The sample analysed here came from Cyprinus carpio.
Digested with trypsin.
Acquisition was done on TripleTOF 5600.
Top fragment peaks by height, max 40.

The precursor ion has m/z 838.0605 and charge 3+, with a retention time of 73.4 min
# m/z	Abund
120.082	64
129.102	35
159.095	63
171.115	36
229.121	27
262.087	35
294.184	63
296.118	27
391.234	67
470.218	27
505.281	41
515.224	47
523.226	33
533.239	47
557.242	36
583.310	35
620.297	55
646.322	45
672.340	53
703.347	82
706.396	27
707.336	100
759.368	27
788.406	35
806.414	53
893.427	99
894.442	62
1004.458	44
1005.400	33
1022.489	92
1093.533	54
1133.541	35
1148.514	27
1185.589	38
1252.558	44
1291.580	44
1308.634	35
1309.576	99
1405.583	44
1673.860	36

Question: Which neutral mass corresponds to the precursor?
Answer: 2511.160 Da, from (m/z − 1.00728) × 3.

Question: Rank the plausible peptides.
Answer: LAM[+15.9949]NSIINGSWGTEESVSDNPFK (high, 99%)

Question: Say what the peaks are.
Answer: 120.08: immonium F; 129.10: y_1-H2O; 262.09: internal M[+15.9949]N; 294.18: y_2; 391.23: y_3; 505.28: y_4; 515.22: b_5-H2O; 533.24: b_5; 620.30: y_5; 646.32: b_6; 707.34: y_6; 788.41: y_7-H2O; 806.41: y_7; 893.43: y_8; 1004.46: y_9-H2O; 1022.49: y_9; 1185.59: b_11-H2O; 1252.56: y_11; 1291.58: y_12-H2O; 1309.58: y_12

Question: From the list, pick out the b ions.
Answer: b5 and b6.